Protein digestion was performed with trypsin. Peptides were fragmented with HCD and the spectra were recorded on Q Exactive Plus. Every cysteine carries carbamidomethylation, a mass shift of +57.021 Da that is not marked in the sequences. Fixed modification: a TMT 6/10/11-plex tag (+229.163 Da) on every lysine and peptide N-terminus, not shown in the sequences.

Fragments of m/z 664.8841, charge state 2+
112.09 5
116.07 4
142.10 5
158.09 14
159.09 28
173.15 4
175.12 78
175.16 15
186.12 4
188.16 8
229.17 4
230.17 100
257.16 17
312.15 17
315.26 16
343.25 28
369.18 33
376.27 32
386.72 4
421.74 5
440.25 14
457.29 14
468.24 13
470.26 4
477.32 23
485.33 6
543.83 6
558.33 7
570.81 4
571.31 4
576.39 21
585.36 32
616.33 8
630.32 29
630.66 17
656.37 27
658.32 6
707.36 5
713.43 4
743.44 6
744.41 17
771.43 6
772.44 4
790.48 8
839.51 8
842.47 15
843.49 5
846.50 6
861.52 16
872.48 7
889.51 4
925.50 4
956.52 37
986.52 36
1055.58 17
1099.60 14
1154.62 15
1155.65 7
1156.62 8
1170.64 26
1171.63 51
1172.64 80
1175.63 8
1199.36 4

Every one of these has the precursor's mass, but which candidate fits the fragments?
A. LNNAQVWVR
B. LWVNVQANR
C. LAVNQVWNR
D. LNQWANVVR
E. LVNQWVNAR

LNQWANVVR, labeled D.

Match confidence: 99%
Annotation: R-NH3 immonium at 112.09, y1-NH3 at 158.09, W immonium at 159.09, y1 at 175.12, tag ion at 230.17, y2-NH3 at 257.16, a1 at 315.26, b1 at 343.25, b2 at 457.29, y5 at 558.33, b3 at 585.36, precursor-NH3 2+ at 656.37, a4 at 743.44, y6 at 744.41, b4 at 771.43, b5 at 842.47, y7 at 872.48, b6 at 956.52, y8 at 986.52, b7 at 1055.58